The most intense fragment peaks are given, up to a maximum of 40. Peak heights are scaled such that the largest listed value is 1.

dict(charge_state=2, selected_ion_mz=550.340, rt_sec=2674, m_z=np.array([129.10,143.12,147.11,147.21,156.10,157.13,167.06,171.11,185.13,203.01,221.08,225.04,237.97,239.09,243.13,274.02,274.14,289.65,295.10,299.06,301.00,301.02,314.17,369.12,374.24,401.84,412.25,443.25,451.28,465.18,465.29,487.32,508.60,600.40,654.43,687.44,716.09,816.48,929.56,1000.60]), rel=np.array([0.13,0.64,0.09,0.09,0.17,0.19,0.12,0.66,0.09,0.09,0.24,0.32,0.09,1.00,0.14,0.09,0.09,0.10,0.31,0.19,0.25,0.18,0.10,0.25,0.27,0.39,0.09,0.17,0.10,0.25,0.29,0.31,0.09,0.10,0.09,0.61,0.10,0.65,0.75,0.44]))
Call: VALEK[+72.0211]INLK
Reliability: 90%
Intensity explained: 54%; Precursor neutral mass: 1098.665 Da
Assignments:
ion	m/z
y1-H2O	129.10
a2	143.12
y1	147.11
AL-CO internal	157.13
b2	171.11
AL internal	185.13
LE internal	243.13
ALE internal	314.17
y3	374.24
LEK[+72.0211] internal	443.25
y7^2	465.29
y4	487.32
y5	687.44
y6	816.48
y7	929.56
y8	1000.60

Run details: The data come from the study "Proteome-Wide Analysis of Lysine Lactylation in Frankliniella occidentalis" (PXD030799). Sample origin: Frankliniella sp. BIOUG14947-G11. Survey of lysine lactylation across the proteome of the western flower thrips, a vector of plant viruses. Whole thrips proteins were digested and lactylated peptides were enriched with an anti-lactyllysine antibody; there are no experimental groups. Recorded for this sample: material: whole insect; extract: anti-lactyllysine immunoaffinity enrichment. Digestion protease: trypsin. The mass spectrometer used was Q Exactive HF, with HCD as the fragmentation method.